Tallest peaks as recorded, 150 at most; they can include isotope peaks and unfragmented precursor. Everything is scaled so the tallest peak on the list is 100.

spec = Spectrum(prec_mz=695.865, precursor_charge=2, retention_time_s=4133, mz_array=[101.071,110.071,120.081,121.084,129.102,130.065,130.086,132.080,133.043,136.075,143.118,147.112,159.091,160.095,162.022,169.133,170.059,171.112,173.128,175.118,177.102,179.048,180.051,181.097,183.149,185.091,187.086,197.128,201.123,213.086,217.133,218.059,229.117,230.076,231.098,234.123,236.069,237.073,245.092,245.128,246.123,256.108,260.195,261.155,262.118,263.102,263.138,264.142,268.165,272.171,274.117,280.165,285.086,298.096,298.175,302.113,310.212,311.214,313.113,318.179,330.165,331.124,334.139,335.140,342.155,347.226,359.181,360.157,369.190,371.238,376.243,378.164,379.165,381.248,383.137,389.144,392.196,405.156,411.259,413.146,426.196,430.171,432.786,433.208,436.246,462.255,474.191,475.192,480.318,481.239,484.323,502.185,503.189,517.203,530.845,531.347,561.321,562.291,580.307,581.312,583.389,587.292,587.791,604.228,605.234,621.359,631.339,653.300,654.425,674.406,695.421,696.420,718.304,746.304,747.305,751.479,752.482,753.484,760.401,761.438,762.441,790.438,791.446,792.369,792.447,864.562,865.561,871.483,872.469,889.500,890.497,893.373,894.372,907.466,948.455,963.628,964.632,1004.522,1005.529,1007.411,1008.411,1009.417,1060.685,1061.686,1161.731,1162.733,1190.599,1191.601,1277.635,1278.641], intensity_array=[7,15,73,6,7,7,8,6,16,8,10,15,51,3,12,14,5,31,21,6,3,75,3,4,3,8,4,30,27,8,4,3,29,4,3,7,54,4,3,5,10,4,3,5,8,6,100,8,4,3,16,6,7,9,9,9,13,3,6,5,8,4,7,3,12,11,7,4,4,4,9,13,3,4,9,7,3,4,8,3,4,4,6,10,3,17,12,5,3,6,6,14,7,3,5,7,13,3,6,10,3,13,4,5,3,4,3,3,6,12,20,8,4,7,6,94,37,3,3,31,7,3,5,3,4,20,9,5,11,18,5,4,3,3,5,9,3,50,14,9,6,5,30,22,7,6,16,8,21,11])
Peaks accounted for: 147.112 (y1 +K), 260.195 (y2 +L), 347.226 (y3 +S), 462.255 (y4 +D), 561.321 (y5 +V), 674.406 (y6 +L), 761.438 (y7 +S), 889.500 (y8 +Q), 1004.522 (y9 +D), 1190.599 (y10 +W), 1277.635 (y11 +S), 201.123 (b2 +IS), 129.102 (y1-H2O), 130.086 (y1-NH3), 871.483 (y8-H2O), 872.469 (y8-NH3), 436.246 (y8-H2O^2+), 587.292 (y10-NH3^2+), 369.190 (b3-H2O), 173.128 (a2), 313.113 (DQS-H2O internal), 331.124 (DQS internal), 389.144 (SWD internal), 430.171 (WDQ internal), 517.203 (SWDQ internal), 101.071 (Q immonium), 159.091 (W immonium), 160.095 (W immonium 13C), 587.791 (y10-NH3^2+ 13C), 762.441 (y7 13C), 890.497 (y8 13C), 1005.529 (y9 13C), 1191.601 (y10 13C), 1278.641 (y11 13C)
Candidate sequences:
- ISWDQSLVDSLK [99%]
Explained intensity: 26%; Bond coverage: 11 of 11; Observed mass: 1389.715 Da

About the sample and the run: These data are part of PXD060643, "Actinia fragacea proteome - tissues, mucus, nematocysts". The sample material stems from Actinia fragacea. Recorded for this sample: material: nematocysts; extract: SDT buffer protein extract, trypsin digest. Peptides were generated by digestion with trypsin. The peptides were measured on Q Exactive HF.